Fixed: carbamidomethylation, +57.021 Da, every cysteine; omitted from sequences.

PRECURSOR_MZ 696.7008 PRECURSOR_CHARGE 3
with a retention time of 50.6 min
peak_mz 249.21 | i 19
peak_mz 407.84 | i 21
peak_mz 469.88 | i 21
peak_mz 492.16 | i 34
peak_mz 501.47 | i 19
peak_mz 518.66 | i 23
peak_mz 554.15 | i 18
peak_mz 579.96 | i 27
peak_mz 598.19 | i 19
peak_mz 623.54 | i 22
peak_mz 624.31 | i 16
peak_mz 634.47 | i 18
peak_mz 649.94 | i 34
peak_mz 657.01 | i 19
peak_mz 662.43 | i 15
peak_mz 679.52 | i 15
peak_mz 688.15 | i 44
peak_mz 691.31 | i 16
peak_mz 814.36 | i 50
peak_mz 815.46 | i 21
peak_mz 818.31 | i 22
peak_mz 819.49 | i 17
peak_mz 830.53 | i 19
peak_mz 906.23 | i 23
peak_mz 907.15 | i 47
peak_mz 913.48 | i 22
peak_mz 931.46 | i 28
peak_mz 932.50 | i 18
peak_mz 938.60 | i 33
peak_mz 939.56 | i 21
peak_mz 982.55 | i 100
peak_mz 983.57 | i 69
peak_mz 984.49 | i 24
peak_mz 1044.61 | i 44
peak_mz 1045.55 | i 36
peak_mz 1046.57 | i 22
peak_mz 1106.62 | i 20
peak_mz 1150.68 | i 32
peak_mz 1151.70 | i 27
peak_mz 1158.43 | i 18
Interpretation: YLGKPGPPQPAPAPEGQDLR, probability 0.85
Modified residues: none
Calculated mass: 2087.0800 Da
Precursor error: +0.3 ppm
Bond coverage: 4 of 19
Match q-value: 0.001
Precursor neutral mass: 2087.081 Da
Cleavage: one end was not made by the enzyme
Order not fixed by the main ion series: Y1-P7, P8-Q9, P10-A11, P12-A13, P14-R20
Fragment annotation:
982.55	y9
983.57	y9 isotope
814.36	y7
688.15	y13++
492.16	y9++
938.60	b9
1150.68	y11
1151.70	y11 isotope
518.66	b10++ or y10-H2O++
815.46	y7 isotope
407.84	y7++
469.88	b9++
939.56	b9 isotope
1106.62	b11
249.21	a2
554.15	b11++
679.52	y13-H2O++

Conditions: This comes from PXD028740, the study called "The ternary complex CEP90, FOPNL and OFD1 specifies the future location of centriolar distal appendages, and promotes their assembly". The sample analysed here came from Homo sapiens. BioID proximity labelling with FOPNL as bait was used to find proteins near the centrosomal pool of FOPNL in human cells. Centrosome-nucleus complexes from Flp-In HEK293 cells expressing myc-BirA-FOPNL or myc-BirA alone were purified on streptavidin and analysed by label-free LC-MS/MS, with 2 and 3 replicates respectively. Conditions of this sample: strain: HEK293 Flp-In T-REx; material: centrosome-nucleus complexes; extract: streptavidin pull-down (BioID). The peptides result from digestion with trypsin. Data were collected with CID fragmentation on Orbitrap Fusion. Low-resolution MS/MS; allow 0.5 m/z on fragment masses.